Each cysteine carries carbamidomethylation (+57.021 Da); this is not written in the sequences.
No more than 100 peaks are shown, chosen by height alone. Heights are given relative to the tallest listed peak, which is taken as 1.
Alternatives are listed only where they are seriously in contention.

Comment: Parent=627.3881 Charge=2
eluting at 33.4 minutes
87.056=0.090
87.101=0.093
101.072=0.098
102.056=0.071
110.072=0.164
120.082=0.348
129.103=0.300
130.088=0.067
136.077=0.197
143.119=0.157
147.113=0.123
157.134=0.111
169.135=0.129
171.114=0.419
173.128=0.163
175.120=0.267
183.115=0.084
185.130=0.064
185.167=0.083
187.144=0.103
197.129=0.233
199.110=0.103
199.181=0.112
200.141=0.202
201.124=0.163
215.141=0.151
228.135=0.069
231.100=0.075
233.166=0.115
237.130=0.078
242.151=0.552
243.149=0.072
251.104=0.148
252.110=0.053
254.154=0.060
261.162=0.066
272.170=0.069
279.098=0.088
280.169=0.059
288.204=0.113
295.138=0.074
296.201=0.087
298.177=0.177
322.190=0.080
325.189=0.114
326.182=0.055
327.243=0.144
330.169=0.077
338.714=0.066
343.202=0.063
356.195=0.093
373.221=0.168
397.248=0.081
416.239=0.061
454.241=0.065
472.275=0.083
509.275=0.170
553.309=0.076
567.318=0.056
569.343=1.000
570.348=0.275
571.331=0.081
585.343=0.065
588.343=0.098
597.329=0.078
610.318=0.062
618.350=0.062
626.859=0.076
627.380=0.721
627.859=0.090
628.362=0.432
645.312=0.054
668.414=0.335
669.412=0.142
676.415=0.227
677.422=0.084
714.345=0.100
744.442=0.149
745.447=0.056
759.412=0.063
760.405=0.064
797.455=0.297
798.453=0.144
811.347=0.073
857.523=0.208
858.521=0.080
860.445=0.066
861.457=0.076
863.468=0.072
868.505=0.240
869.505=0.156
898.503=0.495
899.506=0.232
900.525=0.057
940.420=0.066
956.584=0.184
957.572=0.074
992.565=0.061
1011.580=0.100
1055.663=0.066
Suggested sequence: TPVVLK[+27.9949]ATAGLR (prob. 85%)
Mods: formylation on K6 | Elemental formula: C56H100N16O16 | Calculated mass: 1252.7503 Da | Protein: Nucleoside diphosphate phosphatase ENTPD5 (ENTPD5, O75356) | Observed mass: 1252.762 Da | Order not fixed by the main ion series: T1-P2, A7-G10
Peak annotations:
mz,ion
171.11,a2
175.12,y1
199.11,b2
280.17,b3-H2O
288.20,y2
298.18,b3
397.25,b4
571.33,y6-NH3
588.34,y6
744.44,y7
745.45,y7 M+1
857.52,y8
858.52,y8 M+1
956.58,y9
1055.66,y10

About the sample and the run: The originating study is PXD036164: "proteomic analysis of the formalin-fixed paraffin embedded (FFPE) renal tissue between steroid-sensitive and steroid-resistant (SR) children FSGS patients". The biological source of the sample is Homo sapiens. Experimental condition: material: kidney biopsy, formalin-fixed paraffin-embedded; clinical group: focal segmental glomerulosclerosis (children). The sample was digested using trypsin. The fragmentation method was HCD, and the measurements were made on Q Exactive HF.